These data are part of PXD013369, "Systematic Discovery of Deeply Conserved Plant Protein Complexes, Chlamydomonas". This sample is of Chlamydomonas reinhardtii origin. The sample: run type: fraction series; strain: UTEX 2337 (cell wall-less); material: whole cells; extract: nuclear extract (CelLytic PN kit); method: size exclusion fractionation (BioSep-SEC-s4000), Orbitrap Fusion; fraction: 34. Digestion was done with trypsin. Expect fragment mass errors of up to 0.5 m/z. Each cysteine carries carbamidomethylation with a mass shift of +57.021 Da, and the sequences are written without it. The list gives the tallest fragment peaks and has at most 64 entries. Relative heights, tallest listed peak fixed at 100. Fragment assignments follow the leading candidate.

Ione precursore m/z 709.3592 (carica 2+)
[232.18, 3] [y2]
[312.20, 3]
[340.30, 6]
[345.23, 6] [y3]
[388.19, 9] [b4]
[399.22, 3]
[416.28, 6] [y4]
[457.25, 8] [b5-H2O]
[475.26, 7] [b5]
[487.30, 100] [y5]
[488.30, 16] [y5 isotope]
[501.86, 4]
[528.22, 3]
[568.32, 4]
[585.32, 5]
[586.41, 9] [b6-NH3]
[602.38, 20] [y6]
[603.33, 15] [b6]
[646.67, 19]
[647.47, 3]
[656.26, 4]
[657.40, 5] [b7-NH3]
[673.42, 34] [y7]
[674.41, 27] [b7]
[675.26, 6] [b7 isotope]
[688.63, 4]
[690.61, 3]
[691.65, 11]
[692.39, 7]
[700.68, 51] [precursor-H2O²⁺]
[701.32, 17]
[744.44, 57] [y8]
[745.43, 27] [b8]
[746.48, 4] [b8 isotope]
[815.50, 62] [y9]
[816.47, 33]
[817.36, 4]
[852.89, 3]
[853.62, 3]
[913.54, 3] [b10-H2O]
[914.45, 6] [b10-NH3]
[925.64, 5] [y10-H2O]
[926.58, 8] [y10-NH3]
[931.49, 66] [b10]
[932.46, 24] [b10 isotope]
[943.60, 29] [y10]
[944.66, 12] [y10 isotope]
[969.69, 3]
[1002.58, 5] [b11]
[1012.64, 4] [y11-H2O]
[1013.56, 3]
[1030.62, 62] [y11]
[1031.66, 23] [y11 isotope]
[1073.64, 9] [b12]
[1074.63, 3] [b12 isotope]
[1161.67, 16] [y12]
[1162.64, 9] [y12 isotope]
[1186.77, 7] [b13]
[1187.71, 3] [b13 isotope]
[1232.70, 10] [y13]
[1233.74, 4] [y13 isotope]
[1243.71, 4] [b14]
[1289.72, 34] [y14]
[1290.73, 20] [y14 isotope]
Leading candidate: KGAMSQAAADAALGR (firm, 99%)
Modified residues: none | Calculated monoisotopic mass: 1416.7143 Da | Bonds covered: 14 of 14 | Protein: Uncharacterized protein (CHLRE_16g695050v5, A0A2K3CS97) | Location: 363-377 | Protein's organism: Chlamydomonas reinhardtii | Measured neutral mass: 1416.704 Da | Residues whose order the peaks leave open: none